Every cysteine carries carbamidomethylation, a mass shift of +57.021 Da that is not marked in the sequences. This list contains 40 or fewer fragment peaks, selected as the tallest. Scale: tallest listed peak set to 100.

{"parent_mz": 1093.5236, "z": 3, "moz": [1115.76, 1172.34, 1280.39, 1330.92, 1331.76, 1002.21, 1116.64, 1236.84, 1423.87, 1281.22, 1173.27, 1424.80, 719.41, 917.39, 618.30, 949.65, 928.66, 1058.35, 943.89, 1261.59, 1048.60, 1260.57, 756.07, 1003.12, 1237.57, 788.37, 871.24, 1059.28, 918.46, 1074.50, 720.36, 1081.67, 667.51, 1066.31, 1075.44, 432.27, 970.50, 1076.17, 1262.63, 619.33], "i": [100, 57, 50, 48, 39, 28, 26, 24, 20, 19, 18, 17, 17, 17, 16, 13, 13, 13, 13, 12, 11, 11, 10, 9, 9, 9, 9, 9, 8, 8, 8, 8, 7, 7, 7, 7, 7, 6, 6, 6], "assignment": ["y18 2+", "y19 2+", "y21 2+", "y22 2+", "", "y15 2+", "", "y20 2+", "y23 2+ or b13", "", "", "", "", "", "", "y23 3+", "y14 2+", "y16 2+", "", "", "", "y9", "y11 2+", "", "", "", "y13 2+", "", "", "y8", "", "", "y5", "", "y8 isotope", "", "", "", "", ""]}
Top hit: LVGYWTSEIGGIFDMVHIWEYDNLQHR (high, 99%)
Modified residues: none | Elemental formula: C152H216N38O42S | Calculated mass: 3277.5655 Da | Matched intensity: 58% | Backbone bonds with an ion: 14 of 26 | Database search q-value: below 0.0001 | Measured neutral mass: 3277.549 Da | Residues whose order the peaks leave open: L1-Y4, M15-V16, H17-I18, E20-D22, N23-R27

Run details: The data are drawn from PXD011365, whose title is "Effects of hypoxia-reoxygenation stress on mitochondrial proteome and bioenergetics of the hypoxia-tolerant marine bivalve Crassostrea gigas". Sample source (organism): Magallana gigas. Sample conditions: material: gill mitochondria; extract: phosphoprotein-enriched mitochondrial proteins. The digest was prepared with trypsin. MS2 resolution: low (0.5 m/z tolerance).